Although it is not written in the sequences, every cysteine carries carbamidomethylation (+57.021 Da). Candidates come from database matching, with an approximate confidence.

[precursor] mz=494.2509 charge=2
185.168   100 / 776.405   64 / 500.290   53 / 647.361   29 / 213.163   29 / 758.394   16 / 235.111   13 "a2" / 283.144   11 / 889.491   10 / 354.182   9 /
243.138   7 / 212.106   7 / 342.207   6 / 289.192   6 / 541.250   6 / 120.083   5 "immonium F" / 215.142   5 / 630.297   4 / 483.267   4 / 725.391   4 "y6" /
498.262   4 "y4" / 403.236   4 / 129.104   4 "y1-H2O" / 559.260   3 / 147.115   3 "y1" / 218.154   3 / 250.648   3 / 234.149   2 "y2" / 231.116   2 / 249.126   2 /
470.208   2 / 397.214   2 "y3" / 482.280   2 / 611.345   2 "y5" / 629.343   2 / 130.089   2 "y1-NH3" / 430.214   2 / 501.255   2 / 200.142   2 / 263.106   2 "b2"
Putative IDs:
1. DFNITYSK: 90%
PTMs: none
Error: +16.5 ppm
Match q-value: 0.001
Protein: MFS transporter (BTBSAS_140047, A0A1D2LPV2)
Taxon: Brochothrix thermosphacta
Precursor neutral mass: 986.487 Da
Order not shown by the fragments: D1-F2
Probable co-eluting peptide: VIEFPNAAK (2+), giving b2 at 213.163, y2 at 218.154, y3 at 289.192, b3 at 342.207, y4 at 403.236, y5 at 500.290, y6 at 647.361, y7 at 776.405, y8 at 889.491

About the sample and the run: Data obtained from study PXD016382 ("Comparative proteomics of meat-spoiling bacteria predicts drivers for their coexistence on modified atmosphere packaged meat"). Experimental condition: material: bacterial cells; medium: meat simulation medium; time: exponential growth phase. The peptides result from digestion with trypsin. Spectra were recorded on Q Exactive HF-X using HCD fragmentation.